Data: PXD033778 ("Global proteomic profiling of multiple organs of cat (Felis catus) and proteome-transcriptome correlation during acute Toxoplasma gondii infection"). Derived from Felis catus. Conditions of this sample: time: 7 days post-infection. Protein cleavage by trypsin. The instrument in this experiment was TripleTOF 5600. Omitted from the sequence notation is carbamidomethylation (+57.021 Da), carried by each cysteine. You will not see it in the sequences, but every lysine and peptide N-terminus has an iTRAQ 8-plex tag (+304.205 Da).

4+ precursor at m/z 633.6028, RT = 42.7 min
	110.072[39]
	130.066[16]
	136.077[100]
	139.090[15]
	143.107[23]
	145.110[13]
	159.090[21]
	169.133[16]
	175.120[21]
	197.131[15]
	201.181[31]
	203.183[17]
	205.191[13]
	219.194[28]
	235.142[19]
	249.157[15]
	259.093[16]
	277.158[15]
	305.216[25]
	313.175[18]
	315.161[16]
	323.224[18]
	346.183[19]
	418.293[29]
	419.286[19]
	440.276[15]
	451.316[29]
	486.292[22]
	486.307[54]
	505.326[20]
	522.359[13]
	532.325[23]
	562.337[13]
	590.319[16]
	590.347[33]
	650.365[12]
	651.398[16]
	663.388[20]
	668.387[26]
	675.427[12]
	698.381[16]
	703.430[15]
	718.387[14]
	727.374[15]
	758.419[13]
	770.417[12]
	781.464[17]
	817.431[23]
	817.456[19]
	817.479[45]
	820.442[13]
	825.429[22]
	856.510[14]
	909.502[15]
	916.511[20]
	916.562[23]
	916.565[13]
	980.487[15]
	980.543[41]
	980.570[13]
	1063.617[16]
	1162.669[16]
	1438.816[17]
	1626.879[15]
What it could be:
1. LGDLNYLIYVFPDRPK: 0.90
Modified residues: only the fixed ones; Calculated mass: 2530.4409 Da; Share of listed intensity explained: 31%; Bond coverage: 11 of 15; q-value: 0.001; Protein's organism: Felis catus; Neutral mass: 2530.382 Da; Residues whose order the peaks leave open: G2-D3, P12-P15
Explained peaks:
	110.072[39] (?)
	130.066[16] (?)
	136.077[100] (Imm-Y)
	139.090[15] (?)
	143.107[23] (?)
	145.110[13] (?)
	159.090[21] (?)
	169.133[16] (?)
	175.120[21] (?)
	197.131[15] (?)
	201.181[31] (?)
	203.183[17] (?)
	205.191[13] (?)
	219.194[28] (?)
	235.142[19] (?)
	249.157[15] (?)
	259.093[16] (?)
	277.158[15] (?)
	305.216[25] (whole tag)
	313.175[18] (?)
	315.161[16] (?)
	323.224[18] (?)
	346.183[19] (?)
	418.293[29] (b1+)
	419.286[19] (?)
	440.276[15] (?)
	451.316[29] (y1+)
	486.292[22] (?)
	486.307[54] (?)
	505.326[20] (?)
	522.359[13] (?)
	532.325[23] (?)
	562.337[13] (?)
	590.319[16] (?)
	590.347[33] (b3+)
	650.365[12] (?)
	651.398[16] (?)
	663.388[20] (y8++)
	668.387[26] (?)
	675.427[12] (?)
	698.381[16] (?)
	703.430[15] (b4+)
	718.387[14] (?)
	727.374[15] (?)
	758.419[13] (?)
	770.417[12] (?)
	781.464[17] (?)
	817.431[23] (?)
	817.456[19] (?)
	817.479[45] (b5+)
	820.442[13] (?)
	825.429[22] (?)
	856.510[14] (?)
	909.502[15] (?)
	916.511[20] (?)
	916.562[23] (y5+)
	916.565[13] (?)
	980.487[15] (?)
	980.543[41] (b6+)
	980.570[13] (?)
	1063.617[16] (y6+)
	1162.669[16] (y7+)
	1438.816[17] (y9+)
	1626.879[15] (?)